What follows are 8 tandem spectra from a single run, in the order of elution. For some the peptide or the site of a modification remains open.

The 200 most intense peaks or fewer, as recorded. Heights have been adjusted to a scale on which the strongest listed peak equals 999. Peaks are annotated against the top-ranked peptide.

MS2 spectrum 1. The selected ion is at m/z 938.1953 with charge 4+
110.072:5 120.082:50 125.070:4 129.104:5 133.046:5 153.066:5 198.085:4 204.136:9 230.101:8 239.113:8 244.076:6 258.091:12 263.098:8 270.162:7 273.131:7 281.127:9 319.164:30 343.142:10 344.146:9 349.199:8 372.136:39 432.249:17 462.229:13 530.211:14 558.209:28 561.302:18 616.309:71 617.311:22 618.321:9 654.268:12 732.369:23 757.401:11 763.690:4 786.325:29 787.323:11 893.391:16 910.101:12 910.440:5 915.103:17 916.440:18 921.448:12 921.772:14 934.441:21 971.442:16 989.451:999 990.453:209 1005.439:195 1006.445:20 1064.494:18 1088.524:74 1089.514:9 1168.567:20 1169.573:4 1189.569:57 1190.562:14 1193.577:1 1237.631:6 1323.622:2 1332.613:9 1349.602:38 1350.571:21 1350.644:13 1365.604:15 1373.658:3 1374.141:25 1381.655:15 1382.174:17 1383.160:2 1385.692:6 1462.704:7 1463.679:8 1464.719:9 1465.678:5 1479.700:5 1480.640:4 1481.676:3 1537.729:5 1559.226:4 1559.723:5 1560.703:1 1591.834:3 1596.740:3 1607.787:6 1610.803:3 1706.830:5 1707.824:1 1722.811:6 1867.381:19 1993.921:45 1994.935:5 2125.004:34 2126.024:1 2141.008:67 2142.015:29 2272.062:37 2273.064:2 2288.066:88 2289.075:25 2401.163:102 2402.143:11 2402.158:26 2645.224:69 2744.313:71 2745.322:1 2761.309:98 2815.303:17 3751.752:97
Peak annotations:
204.136  y2
319.164  y3
432.249  y4
732.369  y6
989.451  y8
1088.524  y9
1189.569  y10
1349.602  y11
239.113  b2
1237.631  b12
2141.008  b21
2288.066  b22
2401.163  b23
2761.309  b26
129.104  y1-18
971.442  y8-18
934.441  y15-17^2
349.199  b3-18
2645.224  b25-17
2744.313  b26-17
258.091  internal PC[+57.0215]
372.136  internal PC[+57.0215]N
786.325  internal PC[+57.0215]NWLD
110.072  immonium H
120.082  immonium F
787.323  internal PC[+57.0215]NWLD iso1
990.453  y8 iso1
2142.015  b21 iso1
2289.075  b22 iso1
2402.158  b23 iso1
2745.322  b26-17 iso1
Candidate: HTKPGILSM[+15.9949]ANAGPNTN[+0.9840]GSQFFIC[+57.0215]TVPC[+57.0215]NWLDGK, toss-up or HTKPGILSM[+15.9949]ANAGPN[+0.9840]TNGSQFFIC[+57.0215]TVPC[+57.0215]NWLDGK, long shot or HTKPGILSM[+15.9949]AN[+0.9840]AGPNTNGSQFFIC[+57.0215]TVPC[+57.0215]NWLDGK, long shot or HTKP[+15.9949]GILSMANAGPN[+0.9840]TNGSQFFIC[+57.0215]TVPC[+57.0215]NWLDGK, long shot
These differ only in where the modification sits.

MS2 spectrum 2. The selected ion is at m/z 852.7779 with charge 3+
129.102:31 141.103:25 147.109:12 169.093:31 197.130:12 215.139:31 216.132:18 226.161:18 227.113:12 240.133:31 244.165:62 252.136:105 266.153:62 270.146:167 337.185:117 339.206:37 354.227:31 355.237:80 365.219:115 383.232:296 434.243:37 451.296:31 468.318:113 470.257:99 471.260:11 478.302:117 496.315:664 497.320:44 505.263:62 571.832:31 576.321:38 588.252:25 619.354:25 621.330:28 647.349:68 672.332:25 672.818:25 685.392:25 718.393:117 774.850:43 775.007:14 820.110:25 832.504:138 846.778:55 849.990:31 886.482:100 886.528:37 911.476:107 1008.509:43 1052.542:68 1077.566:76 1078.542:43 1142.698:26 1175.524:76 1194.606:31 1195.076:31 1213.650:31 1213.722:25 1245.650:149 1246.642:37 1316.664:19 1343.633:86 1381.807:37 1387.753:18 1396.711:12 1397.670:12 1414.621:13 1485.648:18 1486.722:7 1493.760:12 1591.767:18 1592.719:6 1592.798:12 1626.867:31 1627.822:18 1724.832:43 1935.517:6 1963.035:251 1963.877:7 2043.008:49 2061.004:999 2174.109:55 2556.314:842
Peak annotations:
244.165  y2
470.257  y4
685.392  y6
911.476  y8
1175.524  y10
1343.633  y12
1724.832  y17
2061.004  y21
2174.109  y22
1194.606  y24^2
270.146  b3
383.232  b4
496.315  b5
832.504  b9
1213.722  b14
1381.807  b16
129.102  y1-18
1077.566  y10-98
1245.650  y12-98
1316.664  y13-98
1387.753  y14-98
1626.867  y17-98
1963.035  y21-98
2043.008  y21-18
1078.542  y22-18^2
252.136  b3-18
365.219  b4-18
478.302  b5-18
1627.822  b18-18
141.103  a2
355.237  a4
468.318  a5
820.110  prec-98^3
846.778  prec-18^3
2556.314  prec
197.130  internal TL-18
215.139  internal TL
240.133  internal PAA
266.153  internal PPA
434.243  internal PPAAP
471.260  y4 iso1
497.320  b5 iso1
Candidate: PATLLPPAAPAAAAPAPS[+79.9663]PESKPEPK, very likely
Elemental formula: C113H183N28O37P; Mass error: +3.2 ppm; Residues whose order the peaks leave open: P1-A2, P6-A9, P10-A14, P15-A16, P17-S18, P19-E20, S21-K22, P23-E24, P25-K26

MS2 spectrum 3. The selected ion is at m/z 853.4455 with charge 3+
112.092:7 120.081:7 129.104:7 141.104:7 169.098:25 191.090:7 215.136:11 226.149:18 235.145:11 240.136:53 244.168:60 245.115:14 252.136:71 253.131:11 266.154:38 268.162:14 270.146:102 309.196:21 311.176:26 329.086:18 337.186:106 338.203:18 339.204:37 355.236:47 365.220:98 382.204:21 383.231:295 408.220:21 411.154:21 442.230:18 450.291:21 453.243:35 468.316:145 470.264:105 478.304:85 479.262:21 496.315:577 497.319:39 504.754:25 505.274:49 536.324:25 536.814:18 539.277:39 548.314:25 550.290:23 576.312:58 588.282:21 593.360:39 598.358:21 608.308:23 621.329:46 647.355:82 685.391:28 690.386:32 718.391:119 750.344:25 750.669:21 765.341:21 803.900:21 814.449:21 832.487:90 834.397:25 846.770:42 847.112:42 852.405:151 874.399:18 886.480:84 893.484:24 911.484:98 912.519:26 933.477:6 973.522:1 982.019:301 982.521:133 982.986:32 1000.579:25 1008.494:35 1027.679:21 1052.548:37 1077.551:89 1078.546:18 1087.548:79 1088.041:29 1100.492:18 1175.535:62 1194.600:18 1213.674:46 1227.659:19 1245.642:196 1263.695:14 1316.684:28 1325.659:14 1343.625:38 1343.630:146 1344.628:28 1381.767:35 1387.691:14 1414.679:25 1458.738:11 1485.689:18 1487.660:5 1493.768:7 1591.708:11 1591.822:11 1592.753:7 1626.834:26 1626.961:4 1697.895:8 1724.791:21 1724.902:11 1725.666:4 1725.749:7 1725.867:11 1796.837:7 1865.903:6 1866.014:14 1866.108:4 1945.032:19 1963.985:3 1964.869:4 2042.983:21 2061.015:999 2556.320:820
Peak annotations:
244.168  y2
470.264  y4
598.358  y5
685.391  y6
911.484  y8
1175.535  y10
588.282  y10^2
1343.625  y12
1414.679  y13
1485.689  y14
1963.985  y20
2061.015  y21
1087.548  y22^2
1194.600  y24^2
169.098  b2
270.146  b3
383.231  b4
496.315  b5
593.360  b6
832.487  b9
1000.579  b11
1213.674  b14
1381.767  b16
129.104  y1-18
453.243  y4-17
893.484  y8-18
1077.551  y10-98
539.277  y10-98^2
1245.642  y12-98
1316.684  y13-98
1458.738  y15-98
1626.834  y17-98
1697.895  y18-98
1866.014  y20-98
933.477  y20-98^2
2042.983  y21-18
982.019  y21-98^2
252.136  b3-18
365.220  b4-18
478.304  b5-18
1724.902  b19-18
141.104  a2
355.236  a4
468.316  a5
846.770  prec-18^3
2556.320  prec
240.136  internal PAA
337.186  internal PPAA
442.230  internal PESK
479.262  internal PAAPAA
497.319  b5 iso1
982.521  y21-98^2 iso1
1078.546  y10-98 iso1
1088.041  y22^2 iso1
1344.628  y12 iso1
Candidate: PATLLPPAAPAAAAPAPS[+79.9663]PESKPEPK selected as M+2, very likely
Elemental formula: C113H183N28O37P; Residues whose order the peaks leave open: P1-A2, P7-A9, P10-A11, P15-A16, P17-S18, P19-E20, P23-E24, P25-K26

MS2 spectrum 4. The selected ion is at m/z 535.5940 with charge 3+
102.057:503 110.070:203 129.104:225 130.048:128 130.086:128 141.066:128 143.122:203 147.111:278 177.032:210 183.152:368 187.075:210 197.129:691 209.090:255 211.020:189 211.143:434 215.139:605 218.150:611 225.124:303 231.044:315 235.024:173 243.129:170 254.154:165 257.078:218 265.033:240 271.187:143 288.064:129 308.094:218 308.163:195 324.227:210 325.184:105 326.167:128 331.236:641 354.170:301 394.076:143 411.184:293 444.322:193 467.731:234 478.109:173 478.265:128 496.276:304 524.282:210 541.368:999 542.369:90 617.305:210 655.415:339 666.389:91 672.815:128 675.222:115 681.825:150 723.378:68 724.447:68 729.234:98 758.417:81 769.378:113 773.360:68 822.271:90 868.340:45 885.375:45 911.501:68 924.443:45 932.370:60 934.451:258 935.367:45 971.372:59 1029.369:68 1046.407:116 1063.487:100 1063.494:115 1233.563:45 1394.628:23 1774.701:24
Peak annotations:
147.111  y1
218.150  y2
331.236  y3
444.322  y4
541.368  y5
271.187  y5^2
655.415  y6
1063.494  y7
617.305  y9^2
681.825  y10^2
129.104  y1-18
130.086  y1-17
672.815  y10-18^2
225.124  b2-18
354.170  b3-18
411.184  b4-18
524.282  b5-18
1046.407  b7-18
102.057  a1
215.139  a2
183.152  internal PI-28
211.143  internal PI
324.227  internal PII
542.369  y5 iso1
Candidate: ELEGIC[+305.0682]NPIIAK, toss-up or ELEGLC[+305.0682]NPIIAK, toss-up
Leucine and isoleucine cannot be told apart here.

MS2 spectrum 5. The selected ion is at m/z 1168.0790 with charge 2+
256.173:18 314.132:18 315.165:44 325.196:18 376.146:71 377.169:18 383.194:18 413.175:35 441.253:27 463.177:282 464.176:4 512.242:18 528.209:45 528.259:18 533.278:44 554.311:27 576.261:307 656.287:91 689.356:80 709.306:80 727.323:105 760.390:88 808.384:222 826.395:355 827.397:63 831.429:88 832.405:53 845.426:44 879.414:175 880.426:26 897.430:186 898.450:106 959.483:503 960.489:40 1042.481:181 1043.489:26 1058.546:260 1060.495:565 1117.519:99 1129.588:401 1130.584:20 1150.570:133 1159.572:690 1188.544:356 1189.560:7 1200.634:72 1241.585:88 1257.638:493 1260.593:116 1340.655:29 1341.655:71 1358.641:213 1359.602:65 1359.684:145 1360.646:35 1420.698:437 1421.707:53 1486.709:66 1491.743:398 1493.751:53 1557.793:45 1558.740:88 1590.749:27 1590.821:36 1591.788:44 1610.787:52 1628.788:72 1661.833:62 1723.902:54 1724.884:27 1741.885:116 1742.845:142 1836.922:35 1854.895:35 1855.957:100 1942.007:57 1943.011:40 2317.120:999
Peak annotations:
315.165  b3
656.287  b6
727.323  b7
826.395  b8
897.430  b9
1060.495  b10
1117.519  b11
1188.544  b12
1358.641  b14
1486.709  b15
1628.788  b17
1741.885  b18
709.306  b7-18
808.384  b8-18
879.414  b9-18
1042.481  b10-18
1241.585  b13-18
1340.655  b14-18
1610.787  b17-18
1836.922  b19-18
827.397  b8 iso1
1043.489  b10-18 iso1
1341.655  b14-18 iso1
Candidate: SINPDEAVAYGAAVQAAILC[+57.0215]GDK selected as M+2, near certain
Elemental formula: C100H161N27O35S; Residues whose order the peaks leave open: S1-N3, P4-E6, A13-V14, L19-K23

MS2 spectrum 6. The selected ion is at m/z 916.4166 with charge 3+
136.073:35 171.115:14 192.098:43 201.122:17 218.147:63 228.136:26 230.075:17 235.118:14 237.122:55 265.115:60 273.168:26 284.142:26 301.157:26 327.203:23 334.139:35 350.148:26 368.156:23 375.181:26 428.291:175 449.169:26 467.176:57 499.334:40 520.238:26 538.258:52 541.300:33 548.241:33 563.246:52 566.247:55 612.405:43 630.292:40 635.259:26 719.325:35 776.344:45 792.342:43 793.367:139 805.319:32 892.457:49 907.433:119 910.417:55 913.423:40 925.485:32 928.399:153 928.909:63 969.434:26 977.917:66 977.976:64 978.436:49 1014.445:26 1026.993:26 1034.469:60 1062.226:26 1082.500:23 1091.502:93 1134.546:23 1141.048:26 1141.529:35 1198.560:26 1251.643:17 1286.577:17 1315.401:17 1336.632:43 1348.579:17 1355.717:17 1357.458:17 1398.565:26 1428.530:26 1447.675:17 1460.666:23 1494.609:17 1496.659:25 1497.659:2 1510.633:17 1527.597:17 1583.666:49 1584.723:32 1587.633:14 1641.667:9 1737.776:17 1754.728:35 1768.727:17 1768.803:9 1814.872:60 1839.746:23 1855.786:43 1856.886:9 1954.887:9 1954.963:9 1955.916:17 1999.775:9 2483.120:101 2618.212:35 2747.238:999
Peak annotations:
218.147  y2
428.291  y4
499.334  y5
612.405  y6
1134.546  y8
1336.632  y10
1496.659  y11
1583.666  y12
792.342  y12^2
1855.786  y15
928.399  y15^2
1954.887  y16
1034.469  y17^2
1091.502  y18^2
1141.048  y19^2
1198.560  y20^2
2483.120  y21
265.115  b2
467.176  b4
566.247  b5
793.367  b7
892.457  b8
201.122  y2-17
969.434  y16-17^2
1082.500  y18-18^2
334.139  b3-18
449.169  b4-18
548.241  b5-18
776.344  b7-17
237.122  a2
910.417  prec-18^3
2747.238  prec
327.203  internal VNI
928.909  y15^2 iso1
1497.659  y11 iso1
Candidate: YTSDVNIVSNASC[+57.0215]TTNC[+305.0682]LAPLAK, very likely
Elemental formula: C112H183N31O43S3; Mass error: +1.1 ppm; Residues whose order the peaks leave open: Y1-T2, S9-A11, N16-C17, P20-L21, A22-K23

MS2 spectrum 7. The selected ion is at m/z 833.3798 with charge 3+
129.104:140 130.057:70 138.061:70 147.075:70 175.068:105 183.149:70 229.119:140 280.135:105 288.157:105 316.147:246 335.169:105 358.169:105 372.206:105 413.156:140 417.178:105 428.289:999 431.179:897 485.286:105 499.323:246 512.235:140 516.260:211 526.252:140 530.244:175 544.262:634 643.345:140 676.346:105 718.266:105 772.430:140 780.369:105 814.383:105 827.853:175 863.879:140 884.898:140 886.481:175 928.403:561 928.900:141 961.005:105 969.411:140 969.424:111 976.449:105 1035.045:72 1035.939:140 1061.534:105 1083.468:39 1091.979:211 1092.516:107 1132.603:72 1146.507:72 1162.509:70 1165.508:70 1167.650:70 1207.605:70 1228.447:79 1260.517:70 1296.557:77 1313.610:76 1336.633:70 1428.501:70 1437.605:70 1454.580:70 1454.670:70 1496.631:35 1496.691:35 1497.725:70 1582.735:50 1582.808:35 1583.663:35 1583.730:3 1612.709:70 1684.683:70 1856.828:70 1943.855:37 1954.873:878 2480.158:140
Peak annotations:
428.289  y4
499.323  y5
772.430  y7
886.481  y8
1496.631  y11
1583.663  y12
827.853  y13^2
884.898  y14^2
928.403  y15^2
1954.873  y16
1091.979  y18^2
316.147  b3
431.179  b4
544.262  b5
969.424  y16-17^2
1083.468  y18-17^2
526.252  b5-18
175.068  a2
288.157  a3
229.119  internal DI
928.900  y15^2 iso1
Candidate: SDIDIVSNASC[+305.0682]TTNC[+57.0215]LAPLAK, likely or SDLDIVSNASC[+305.0682]TTNC[+57.0215]LAPLAK, long shot
Leucine and isoleucine cannot be told apart here.

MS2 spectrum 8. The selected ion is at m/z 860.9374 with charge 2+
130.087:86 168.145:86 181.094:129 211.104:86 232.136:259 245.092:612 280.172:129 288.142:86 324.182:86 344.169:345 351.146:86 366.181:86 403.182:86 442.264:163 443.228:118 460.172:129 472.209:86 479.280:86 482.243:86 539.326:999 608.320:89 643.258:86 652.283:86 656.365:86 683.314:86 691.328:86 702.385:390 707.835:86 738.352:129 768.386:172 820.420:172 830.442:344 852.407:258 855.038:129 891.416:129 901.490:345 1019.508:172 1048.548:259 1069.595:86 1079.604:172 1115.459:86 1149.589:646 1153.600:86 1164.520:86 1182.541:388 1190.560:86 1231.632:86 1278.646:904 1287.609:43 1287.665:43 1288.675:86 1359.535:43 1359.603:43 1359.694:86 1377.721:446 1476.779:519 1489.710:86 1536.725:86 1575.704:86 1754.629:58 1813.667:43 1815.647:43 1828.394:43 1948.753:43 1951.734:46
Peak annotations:
232.136  y2
539.326  y5
702.385  y6
830.442  y7
901.490  y8
1048.548  y9
1149.589  y10
1278.646  y11
1377.721  y12
1476.779  y13
245.092  b2
344.169  b3
443.228  b4
891.416  b8
1182.541  b10
1489.710  b13
1359.694  y12-18
181.094  b2-64
1164.520  b10-18
1359.603  b12-17
852.407  prec-17^2
Candidate: PM[+15.9949]VVETFAQYPPLGR, very likely
Elemental formula: C79H121N19O22S; Mass error: -3.0 ppm; Residues whose order the peaks leave open: P1-M2, P11-L13, G14-R15

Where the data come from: Embryos from imbibed half-grains were extracted in 8 M urea, digested with Lys-C and trypsin, and SDB-XC desalted. Phosphopeptides were enriched by HAMMOC titania tips and analysed by LC-MS/MS on a TripleTOF 5600. Sample details: organism: Hordeum vulgare; strain: Golden Promise; material: embryo; extract: phosphopeptide enrichment (HAMMOC, titania). Proteolysis was carried out with trypsin. Data were collected on TripleTOF 5600.